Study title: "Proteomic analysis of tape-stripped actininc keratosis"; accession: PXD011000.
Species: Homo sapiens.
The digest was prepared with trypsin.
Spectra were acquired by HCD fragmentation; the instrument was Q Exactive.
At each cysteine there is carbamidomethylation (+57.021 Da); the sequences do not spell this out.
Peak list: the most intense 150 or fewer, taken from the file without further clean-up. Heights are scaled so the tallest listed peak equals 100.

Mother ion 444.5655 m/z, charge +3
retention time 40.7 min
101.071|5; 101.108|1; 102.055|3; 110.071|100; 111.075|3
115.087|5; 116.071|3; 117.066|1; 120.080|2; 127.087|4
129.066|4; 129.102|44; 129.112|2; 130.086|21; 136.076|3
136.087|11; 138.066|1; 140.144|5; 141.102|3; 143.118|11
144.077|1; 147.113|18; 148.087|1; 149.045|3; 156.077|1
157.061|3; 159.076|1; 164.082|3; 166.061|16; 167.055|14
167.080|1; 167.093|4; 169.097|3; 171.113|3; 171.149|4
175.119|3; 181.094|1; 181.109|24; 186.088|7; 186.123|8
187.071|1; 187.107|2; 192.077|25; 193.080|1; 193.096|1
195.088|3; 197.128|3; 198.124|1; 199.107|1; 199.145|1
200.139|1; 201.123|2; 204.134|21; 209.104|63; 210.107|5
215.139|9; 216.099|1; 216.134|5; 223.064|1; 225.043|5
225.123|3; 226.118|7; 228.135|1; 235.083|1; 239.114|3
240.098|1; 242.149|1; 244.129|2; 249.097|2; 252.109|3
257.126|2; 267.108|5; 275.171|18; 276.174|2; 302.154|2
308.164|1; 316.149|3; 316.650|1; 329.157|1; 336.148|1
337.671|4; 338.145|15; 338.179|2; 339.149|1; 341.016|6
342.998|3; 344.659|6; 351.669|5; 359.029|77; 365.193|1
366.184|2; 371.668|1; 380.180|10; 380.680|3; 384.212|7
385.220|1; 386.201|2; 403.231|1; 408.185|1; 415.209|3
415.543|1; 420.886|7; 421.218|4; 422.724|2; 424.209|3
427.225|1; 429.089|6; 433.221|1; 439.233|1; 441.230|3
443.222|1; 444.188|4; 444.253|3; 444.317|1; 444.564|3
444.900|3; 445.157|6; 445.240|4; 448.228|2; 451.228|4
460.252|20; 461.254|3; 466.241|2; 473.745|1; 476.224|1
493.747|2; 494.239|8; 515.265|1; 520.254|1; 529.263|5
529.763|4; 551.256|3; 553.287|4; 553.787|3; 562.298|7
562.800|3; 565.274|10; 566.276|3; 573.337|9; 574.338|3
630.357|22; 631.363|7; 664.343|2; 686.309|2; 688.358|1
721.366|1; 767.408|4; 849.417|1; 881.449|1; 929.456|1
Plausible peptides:
1. AHEINHGIGQAGK, probability 99%
Mods: none
Chemical formula: C56H90N20O18
Calculated monoisotopic mass: 1330.6742 Da
Mass error: +0.4 ppm
Bonds covered: 12 of 12
Taxon: Homo sapiens
Measured neutral mass: 1330.675 Da
Residues whose order the peaks leave open: none
Peaks accounted for: 101.071 imm Q; 101.108 imm K; 102.055 imm E; 110.071 imm H; 111.075 imm H isotope; 129.066 AG internal; 129.102 y1-H2O; 130.086 y1-NH3; 143.118 GI-CO internal; 147.113 y1; 167.093 HG-CO internal; 171.113 GI internal; 181.109 a2; 186.088 GQ internal; 186.123 y2-H2O; 187.107 y2-NH3; 195.088 HG internal; 200.139 IN-CO internal; 204.134 y2; 209.104 b2; 210.107 b2 isotope; 226.118 b4 2+; 228.135 IN internal; 239.114 HE-CO internal; 249.097 HE-H2O internal; 252.109 NH internal; 257.126 GQA internal; 267.108 HE internal; 275.171 y3; 276.174 y3 isotope; 338.145 b3; 339.149 b3 isotope; 351.669 b6 2+; 365.193 INH internal; 371.668 b7-NH3 2+; 380.180 b7 2+; 380.680 b7 2+ isotope; 384.212 y8 2+; 385.220 y4-H2O; 386.201 y4-NH3; 403.231 y4; 420.886 y12 3+; 421.218 y12 3+ isotope; 433.221 b4-H2O; 441.230 y9 2+; 444.564 p 3+; 444.900 p 3+ isotope; 451.228 b4; 460.252 y5; 461.254 y5 isotope; 494.239 HEIN internal; 520.254 b10-H2O 2+; 529.263 b10 2+; 529.763 b10 2+ isotope; 553.287 y11-H2O 2+; 553.787 y11-H2O 2+ isotope; 562.298 y11 2+; 562.800 y11 2+ isotope; 565.274 b5; 566.276 b5 isotope; 573.337 y6; 574.338 y6 isotope; 630.357 y7; 631.363 y7 isotope; 767.408 y8; 881.449 y9; 929.456 b9